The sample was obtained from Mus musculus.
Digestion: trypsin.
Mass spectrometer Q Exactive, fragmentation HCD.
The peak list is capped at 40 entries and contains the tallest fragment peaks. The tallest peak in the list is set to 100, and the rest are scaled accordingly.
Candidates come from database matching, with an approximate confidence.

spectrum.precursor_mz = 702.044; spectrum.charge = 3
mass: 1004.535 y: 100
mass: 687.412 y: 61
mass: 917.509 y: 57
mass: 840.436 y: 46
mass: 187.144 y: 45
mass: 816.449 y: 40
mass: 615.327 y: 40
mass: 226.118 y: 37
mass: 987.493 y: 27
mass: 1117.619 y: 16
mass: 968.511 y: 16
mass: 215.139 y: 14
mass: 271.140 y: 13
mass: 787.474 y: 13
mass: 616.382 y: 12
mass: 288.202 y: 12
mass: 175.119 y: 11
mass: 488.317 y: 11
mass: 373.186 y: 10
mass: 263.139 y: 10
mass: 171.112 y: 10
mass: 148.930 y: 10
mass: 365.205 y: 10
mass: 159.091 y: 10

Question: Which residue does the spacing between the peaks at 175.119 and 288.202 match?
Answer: Measured gap 113.083 versus residue mass 113.084: a match to leucine or isoleucine (L/I).

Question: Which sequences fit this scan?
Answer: AK[+114.0429]LGMPQFLSTEAQSLLR
Assignment confidence: 0.99

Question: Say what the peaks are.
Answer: 1004.535 [y9]; 687.412 [y6]; 917.509 [y8]; 840.436 [b7]; 816.449 [y7]; 615.327 [b5]; 226.118 [internal-PQ]; 1117.619 [y10]; 616.382 [y5]; 288.202 [y2]; 175.119 [y1]; 488.317 [y4]; 373.186 [internal-PQF]; 171.112 [internal-LG]

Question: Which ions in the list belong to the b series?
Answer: b5 and b7.

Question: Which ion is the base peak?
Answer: The m/z 1004.535 peak is y9, meaning the last 9 residues (STEAQSLLR), charge 1+.